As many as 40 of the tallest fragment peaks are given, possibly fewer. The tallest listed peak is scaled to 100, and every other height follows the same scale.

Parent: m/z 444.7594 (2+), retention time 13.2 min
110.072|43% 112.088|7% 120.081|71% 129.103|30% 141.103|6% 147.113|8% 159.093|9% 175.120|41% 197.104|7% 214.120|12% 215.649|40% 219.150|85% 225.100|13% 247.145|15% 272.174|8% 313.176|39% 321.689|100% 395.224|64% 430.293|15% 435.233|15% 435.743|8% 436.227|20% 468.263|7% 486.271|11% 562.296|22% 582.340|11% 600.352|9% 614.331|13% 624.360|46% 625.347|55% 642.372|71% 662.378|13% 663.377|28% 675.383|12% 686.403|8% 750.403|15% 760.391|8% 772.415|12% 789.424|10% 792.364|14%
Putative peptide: VFPDRVR
Certainty: fairly confident, 90%
Chemical formula: C40H65N13O10; Precursor mass error: +7.3 ppm; Matched intensity: 61%; Backbone bonds with an ion: 4 of 6; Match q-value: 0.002; Protein: Large ribosomal subunit protein uL16 (rplP, A0A4P6HNT5); Measured neutral mass: 887.504 Da; Order not fixed by the main ion series: P3-D4, R5-V6
Peak labels:
  175.120 y1
  430.293 y3
  642.372 y5
  321.689 y5++
  395.224 y6++
  247.145 b2
  624.360 y5-H2O
  625.347 y5-NH3
  313.176 y5-NH3++
  772.415 y6-NH3
  219.150 a2
  468.263 int. PDRV
  112.088 imm. R-NH3
  120.081 imm. F

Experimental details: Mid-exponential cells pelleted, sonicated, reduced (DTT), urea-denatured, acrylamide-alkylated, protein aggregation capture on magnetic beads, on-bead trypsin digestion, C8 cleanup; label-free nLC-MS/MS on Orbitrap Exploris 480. Recorded for this sample: material: cells; genotype: wild type; treatment: electron donor: methanol; dose: 20 mM; medium: sulfate basal medium with cobalt and vitamin B12; time: mid-exponential phase. Digested with trypsin. Which instrument and fragmentation? Orbitrap Exploris 480 and HCD.